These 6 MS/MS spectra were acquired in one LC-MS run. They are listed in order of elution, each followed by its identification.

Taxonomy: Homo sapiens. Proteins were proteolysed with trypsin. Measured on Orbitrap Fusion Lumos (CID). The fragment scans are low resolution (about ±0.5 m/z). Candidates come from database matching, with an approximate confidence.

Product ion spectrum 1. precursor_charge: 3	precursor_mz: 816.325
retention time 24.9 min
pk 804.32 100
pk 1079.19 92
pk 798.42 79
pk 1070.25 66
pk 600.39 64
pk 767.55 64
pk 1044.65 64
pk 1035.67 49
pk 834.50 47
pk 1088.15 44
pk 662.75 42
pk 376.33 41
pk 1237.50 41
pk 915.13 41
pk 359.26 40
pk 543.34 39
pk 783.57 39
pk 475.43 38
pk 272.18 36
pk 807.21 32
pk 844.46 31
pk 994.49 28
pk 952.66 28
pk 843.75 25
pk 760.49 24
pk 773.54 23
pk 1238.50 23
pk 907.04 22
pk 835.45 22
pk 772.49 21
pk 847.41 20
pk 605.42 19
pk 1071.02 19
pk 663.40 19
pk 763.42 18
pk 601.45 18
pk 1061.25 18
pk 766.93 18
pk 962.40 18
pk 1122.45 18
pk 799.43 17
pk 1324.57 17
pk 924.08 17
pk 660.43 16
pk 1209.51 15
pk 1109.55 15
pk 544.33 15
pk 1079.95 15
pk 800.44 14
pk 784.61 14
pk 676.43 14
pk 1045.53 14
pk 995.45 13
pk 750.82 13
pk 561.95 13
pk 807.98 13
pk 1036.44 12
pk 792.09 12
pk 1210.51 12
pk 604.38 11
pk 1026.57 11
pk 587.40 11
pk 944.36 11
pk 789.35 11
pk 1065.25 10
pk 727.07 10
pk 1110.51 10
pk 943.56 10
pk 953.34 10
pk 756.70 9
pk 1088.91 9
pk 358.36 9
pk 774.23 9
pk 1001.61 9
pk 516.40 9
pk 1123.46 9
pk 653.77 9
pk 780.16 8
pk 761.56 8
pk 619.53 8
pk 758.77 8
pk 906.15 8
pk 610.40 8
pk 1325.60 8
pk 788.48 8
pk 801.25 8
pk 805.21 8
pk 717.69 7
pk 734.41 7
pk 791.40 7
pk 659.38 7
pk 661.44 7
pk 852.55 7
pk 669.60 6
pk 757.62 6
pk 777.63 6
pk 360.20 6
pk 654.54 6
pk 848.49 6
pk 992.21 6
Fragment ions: 272.18: y2, 359.26: y3, 543.34: y5, 600.39: y6, 760.49: y7, 847.41: y8, 962.40: y9, 1122.45: y10, 561.95: y10++, 1209.51: y11, 605.42: y11++, 669.60: y12++, 727.07: y13++, 807.21: y14++, 358.36: b1, 516.40: b3, 676.43: b4, 763.42: b5, 834.50: b6, 994.49: b7, 1109.55: b8, 1237.50: b9, 1324.57: b10, 662.75: b10++, 924.08: b14++, 952.66: b15++, 1044.65: b17++, 1088.15: b18++, 659.38: b4-NH3, 653.77: b10-H2O++, 791.40: b12-H2O++, 915.13: b14-H2O++, 943.56: b15-H2O++, 1035.67: b17-H2O++, 1079.19: b18-H2O++, 360.20: y3 isotope, 544.33: y5 isotope, 601.45: y6 isotope, 761.56: y7 isotope, 835.45: b6 isotope, 848.49: y8 isotope, 995.45: b7 isotope, 1110.51: b8 isotope, 1123.46: y10 isotope, 1210.51: y11 isotope, 1238.50: b9 isotope, 1325.60: b10 isotope
Peptide: [+229.1629]-QGTC[+57.0215]SAC[+57.0215]DQSC[+57.0215]DSC[+57.0215]GPSSPR selected as M+1
How sure: good
Competing matches: none close

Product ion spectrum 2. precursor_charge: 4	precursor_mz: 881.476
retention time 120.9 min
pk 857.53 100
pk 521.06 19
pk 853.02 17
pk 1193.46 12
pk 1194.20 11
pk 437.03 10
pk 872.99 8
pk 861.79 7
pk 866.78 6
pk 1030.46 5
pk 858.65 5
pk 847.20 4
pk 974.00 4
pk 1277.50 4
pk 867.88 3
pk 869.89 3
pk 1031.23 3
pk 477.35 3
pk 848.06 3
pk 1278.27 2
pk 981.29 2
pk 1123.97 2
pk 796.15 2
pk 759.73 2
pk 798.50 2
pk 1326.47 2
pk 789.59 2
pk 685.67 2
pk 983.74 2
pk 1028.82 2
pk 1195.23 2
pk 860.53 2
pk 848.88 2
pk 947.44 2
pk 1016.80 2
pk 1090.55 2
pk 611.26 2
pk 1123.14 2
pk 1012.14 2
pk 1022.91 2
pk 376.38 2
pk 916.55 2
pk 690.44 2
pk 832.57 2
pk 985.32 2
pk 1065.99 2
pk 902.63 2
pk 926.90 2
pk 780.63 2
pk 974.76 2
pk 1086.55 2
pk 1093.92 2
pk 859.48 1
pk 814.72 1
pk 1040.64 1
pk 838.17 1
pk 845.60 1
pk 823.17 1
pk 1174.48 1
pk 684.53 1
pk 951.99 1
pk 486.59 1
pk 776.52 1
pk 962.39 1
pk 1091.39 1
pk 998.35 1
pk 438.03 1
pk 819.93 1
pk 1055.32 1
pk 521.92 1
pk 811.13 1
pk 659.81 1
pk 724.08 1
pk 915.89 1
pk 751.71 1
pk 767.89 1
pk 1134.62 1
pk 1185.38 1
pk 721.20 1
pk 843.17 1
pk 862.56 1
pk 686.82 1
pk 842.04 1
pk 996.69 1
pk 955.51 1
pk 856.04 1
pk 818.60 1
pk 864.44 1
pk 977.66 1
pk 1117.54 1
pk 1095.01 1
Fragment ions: 477.35: y2, 866.78: y11++, 1193.46: y17++, 1326.47: y19++, 437.03: b4++, 789.59: b10++, 847.20: b11++, 1277.50: y19-H3PO4++, 521.06: b6-H3PO4++, 1028.82: b15-H3PO4++
Peptide: [+229.1629]-K[+229.1629]LGDVS[+79.9663]PTQIDVSQFGSFK[+229.1629]EDTK[+229.1629]
How sure: good
Competing matches: none close

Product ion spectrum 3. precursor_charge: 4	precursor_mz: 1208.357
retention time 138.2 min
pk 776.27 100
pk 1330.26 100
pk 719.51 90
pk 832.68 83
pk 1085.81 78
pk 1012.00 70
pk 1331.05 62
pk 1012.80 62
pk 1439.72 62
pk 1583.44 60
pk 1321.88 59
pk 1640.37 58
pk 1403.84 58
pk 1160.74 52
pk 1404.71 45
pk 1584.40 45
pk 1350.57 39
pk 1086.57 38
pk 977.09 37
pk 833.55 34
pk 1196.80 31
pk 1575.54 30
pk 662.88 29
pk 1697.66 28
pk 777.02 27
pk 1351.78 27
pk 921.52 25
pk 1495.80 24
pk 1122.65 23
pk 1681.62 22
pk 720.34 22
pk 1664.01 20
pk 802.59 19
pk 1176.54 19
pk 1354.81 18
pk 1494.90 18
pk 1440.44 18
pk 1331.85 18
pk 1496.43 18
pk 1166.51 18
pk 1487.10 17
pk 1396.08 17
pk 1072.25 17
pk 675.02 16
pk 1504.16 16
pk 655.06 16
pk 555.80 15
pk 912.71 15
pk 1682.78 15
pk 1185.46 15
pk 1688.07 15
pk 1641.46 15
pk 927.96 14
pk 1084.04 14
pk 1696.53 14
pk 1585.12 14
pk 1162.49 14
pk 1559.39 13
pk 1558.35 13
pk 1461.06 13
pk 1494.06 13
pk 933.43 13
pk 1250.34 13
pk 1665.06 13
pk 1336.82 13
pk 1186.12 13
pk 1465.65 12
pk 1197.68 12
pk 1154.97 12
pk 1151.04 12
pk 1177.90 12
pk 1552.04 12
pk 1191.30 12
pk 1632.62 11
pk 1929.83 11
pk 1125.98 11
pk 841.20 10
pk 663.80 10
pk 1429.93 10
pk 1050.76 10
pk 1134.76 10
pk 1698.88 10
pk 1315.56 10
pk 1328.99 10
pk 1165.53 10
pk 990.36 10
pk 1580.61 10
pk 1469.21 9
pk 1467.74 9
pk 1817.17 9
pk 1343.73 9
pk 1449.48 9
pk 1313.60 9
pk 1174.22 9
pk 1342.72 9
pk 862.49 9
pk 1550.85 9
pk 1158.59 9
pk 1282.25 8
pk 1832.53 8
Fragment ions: 933.43: y8, 1165.53: y10, 1350.57: y12, 1465.65: y13, 1580.61: y14, 1681.62: y15, 1330.26: y24++, 1403.84: y25++, 1583.44: y28++, 1696.53: y30++, 1817.17: y32++, 802.59: b3, 662.88: b8++, 719.51: b9++, 1550.85: b10, 776.27: b10++, 1664.01: b11, 832.68: b11++, 912.71: b12++, 1012.00: b14++, 1085.81: b15++, 1449.48: b22++, 1832.53: b29++, 1440.44: b22-H2O++, 1196.80: b7 or y21++, 1665.06: b11 isotope, 1682.78: y15 isotope
Peptide: [+229.1629]-NTK[+229.1629]PPLSQLLIC[+57.0215]QAFPAVAQC[+57.0215]TLHTDDNATMQNGGEC[+57.0215]LR selected as M+2
How sure: good
Competing matches: none close

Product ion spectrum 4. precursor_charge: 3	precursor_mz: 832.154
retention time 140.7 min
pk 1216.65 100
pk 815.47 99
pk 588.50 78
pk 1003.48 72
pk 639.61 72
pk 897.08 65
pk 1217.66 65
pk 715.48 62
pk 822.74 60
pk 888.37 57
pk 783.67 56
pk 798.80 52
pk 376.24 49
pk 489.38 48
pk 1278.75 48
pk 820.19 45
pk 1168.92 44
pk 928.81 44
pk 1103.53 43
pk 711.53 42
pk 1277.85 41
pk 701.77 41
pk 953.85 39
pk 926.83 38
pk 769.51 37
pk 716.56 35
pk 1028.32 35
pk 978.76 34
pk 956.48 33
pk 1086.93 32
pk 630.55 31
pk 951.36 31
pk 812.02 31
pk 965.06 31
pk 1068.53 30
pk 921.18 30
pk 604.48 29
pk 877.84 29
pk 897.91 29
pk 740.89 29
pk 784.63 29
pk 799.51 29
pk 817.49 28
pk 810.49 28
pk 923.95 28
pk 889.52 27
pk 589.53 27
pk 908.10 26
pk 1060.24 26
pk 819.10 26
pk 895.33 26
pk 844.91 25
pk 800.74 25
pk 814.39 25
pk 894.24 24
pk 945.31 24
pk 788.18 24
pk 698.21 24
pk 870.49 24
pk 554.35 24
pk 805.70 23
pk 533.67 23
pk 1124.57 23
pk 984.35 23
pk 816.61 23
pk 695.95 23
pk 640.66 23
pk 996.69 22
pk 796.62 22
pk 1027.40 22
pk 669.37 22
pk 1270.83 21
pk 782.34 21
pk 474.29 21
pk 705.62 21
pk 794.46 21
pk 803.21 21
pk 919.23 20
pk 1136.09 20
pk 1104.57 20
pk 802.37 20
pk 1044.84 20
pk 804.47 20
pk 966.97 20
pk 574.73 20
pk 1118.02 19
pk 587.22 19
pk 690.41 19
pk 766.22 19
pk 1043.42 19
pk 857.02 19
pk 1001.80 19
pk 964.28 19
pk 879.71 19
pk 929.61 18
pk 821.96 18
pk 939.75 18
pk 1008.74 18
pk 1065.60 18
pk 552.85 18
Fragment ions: 376.24: y1, 489.38: y2, 588.50: y3, 701.77: y4, 815.47: y5, 928.81: y6, 1065.60: y7, 1277.85: y9, 639.61: y9++, 695.95: y10++, 769.51: y11++, 1068.53: y16++, 474.29: b2, 587.22: b3, 956.48: b6, 1103.53: b7, 1216.65: b8, 783.67: b11++, 897.08: b13++, 953.85: b14++, 1003.48: b15++, 810.49: b5-H2O, 589.53: y3 isotope, 816.61: y5 isotope, 1104.57: b7 isotope, 1217.66: b8 isotope
Peptide: [+229.1629]-EDIQIQFLPDHINIVLK[+229.1629] selected as M+1
How sure: good
Competing matches: none close

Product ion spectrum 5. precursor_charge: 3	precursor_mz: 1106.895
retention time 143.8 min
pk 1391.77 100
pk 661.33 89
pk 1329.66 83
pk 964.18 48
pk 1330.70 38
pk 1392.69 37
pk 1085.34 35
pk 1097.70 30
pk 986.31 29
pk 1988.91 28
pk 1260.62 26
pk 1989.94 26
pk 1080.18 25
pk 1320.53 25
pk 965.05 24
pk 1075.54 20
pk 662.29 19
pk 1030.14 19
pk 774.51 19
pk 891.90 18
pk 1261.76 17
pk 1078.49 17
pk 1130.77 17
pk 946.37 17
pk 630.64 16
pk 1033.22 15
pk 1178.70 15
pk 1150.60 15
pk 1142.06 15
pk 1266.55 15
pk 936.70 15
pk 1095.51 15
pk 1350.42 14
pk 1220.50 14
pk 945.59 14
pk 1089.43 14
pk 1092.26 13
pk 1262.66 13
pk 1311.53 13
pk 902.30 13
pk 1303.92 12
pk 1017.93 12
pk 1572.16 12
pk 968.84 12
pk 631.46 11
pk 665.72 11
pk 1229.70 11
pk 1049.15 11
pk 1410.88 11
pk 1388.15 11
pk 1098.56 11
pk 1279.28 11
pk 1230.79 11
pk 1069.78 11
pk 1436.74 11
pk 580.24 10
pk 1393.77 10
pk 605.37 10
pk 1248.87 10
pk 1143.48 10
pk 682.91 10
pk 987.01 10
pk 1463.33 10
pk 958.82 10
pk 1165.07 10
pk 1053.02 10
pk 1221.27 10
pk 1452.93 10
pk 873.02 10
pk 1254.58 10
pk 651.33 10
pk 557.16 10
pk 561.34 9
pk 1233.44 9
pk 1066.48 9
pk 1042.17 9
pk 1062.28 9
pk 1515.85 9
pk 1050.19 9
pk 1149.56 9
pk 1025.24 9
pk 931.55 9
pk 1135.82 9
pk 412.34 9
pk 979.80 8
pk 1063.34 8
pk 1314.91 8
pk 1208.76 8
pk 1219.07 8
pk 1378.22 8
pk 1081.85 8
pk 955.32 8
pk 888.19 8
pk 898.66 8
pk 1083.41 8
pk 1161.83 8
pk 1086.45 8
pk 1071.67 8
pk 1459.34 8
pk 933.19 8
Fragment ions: 661.33: y5, 774.51: y6, 1329.66: y11, 1515.85: y13, 964.18: y16++, 1388.15: y24++, 931.55: b7, 1161.83: b9, 1260.62: b10, 1391.77: b11, 902.30: b14++, 945.59: b15++, 1988.91: b16, 1572.16: b26++, 412.34: b2-H2O, 936.70: b15-H2O++, 662.29: y5 isotope, 1261.76: b10 isotope, 1330.70: y11 isotope, 1392.69: b11 isotope, 1989.94: b16 isotope
Peptide: [+229.1629]-TVLSPGFTEVMPWQSVPLEESLPTC[+57.0215]QR selected as M+1
How sure: good
Competing matches: none close

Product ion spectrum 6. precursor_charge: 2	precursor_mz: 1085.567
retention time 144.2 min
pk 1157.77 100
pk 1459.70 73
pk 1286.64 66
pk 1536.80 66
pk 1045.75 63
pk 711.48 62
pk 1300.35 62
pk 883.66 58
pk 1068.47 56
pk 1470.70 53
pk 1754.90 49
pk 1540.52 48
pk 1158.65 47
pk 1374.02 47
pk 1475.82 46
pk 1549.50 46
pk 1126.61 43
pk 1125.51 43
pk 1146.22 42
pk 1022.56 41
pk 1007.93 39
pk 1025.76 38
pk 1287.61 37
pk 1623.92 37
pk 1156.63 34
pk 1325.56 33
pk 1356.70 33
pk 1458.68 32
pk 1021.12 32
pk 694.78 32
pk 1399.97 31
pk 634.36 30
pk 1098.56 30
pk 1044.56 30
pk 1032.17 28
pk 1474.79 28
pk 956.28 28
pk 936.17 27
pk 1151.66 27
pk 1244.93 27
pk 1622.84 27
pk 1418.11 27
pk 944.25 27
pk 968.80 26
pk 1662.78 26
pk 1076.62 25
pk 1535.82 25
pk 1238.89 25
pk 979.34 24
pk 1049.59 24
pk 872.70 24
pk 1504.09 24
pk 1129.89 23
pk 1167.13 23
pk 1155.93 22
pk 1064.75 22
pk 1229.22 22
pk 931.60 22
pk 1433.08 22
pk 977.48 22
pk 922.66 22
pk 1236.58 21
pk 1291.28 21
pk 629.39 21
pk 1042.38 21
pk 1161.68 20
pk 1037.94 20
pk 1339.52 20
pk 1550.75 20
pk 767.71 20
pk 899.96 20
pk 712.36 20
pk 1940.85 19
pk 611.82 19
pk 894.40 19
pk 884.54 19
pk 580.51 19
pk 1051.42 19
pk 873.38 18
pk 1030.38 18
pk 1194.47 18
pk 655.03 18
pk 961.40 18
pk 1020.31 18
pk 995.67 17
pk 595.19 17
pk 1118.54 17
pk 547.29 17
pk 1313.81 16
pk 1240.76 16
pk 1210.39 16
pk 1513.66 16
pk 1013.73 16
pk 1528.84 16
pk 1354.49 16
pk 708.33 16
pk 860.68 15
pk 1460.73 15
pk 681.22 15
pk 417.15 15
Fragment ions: 711.48: y4, 883.66: y6, 1125.51: y8, 1238.89: y9, 1535.82: y12, 1622.84: y13, 547.29: b2, 634.36: b3, 860.68: b5, 931.60: b6, 1044.56: b7, 1157.77: b8, 1286.64: b9, 1458.68: b11, 712.36: y4 isotope, 884.54: y6 isotope, 1158.65: b8 isotope, 1287.61: b9 isotope
Peptide: [+229.1629]-WMSPEAILEGDFSTK[+229.1629] selected as M+1
How sure: firm
Competing matches: none close